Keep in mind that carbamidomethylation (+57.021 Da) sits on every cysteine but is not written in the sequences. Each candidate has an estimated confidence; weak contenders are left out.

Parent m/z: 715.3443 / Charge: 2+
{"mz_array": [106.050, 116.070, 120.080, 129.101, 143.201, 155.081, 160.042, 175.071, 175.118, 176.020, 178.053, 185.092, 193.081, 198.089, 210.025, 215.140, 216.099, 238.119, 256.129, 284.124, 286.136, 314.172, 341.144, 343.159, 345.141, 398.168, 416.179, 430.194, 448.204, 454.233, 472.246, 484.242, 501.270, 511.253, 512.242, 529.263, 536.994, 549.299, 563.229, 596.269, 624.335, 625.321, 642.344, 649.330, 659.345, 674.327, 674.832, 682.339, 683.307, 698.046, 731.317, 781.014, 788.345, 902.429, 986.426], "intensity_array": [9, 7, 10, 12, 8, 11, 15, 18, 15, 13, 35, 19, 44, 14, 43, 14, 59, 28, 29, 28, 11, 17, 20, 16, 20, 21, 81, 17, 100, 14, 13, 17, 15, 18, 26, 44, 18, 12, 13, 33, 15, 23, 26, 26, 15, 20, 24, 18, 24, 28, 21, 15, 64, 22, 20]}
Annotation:
| m/z | ion |
|---|---|
| 106.050 | y_1 +S |
| 193.081 | y_2 +S |
| 448.204 | y_5 +PSA |
| 563.229 | y_6 +D |
| 731.317 | y_8 +PA |
| 788.345 | y_9 +G |
| 216.099 | b_2 +NT |
| 345.141 | b_3 +E |
| 416.179 | b_4 +A |
| 529.263 | b_5 +L |
| 642.344 | b_6 +L |
| 175.071 | y_2-H2O |
| 430.194 | y_5-H2O |
| 198.089 | b_2-H2O |
| 398.168 | b_4-H2O |
| 511.253 | b_5-H2O |
| 512.242 | b_5-NH3 |
| 624.335 | b_6-H2O |
| 625.321 | b_6-NH3 |
| 682.339 | b_7-NH3 |
| 501.270 | a_5 |
| 155.081 | internal GP |
| 185.092 | internal PS |
| 238.119 | internal PSA-H2O |
| 256.129 | internal PSA |
| 284.124 | internal PAD |
| 314.172 | internal EAL |
| 341.144 | internal GPAD |
| 343.159 | internal PSAS |
Rank 1: NTEALLGPADPSASS (99%)
PTMs: none
Calculated monoisotopic mass: 1428.6733 Da
Mass error: +0.6 ppm
Cleavages seen: 10 of 14
Protein match: IQ domain-containing protein N (IQCN, Q9H0B3)
Specificity: one end was not made by the enzyme
Residues whose order the peaks leave open: N1-T2, P8-A9, P11-A13

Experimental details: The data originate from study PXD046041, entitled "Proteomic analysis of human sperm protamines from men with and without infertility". The sample was taken from Homo sapiens. Sample conditions: material: sperm; extract: acid-extracted protamines, gel bands of protamine 1 and 2. The peptides result from digestion with trypsin. Analysis was carried out on Orbitrap Fusion Lumos.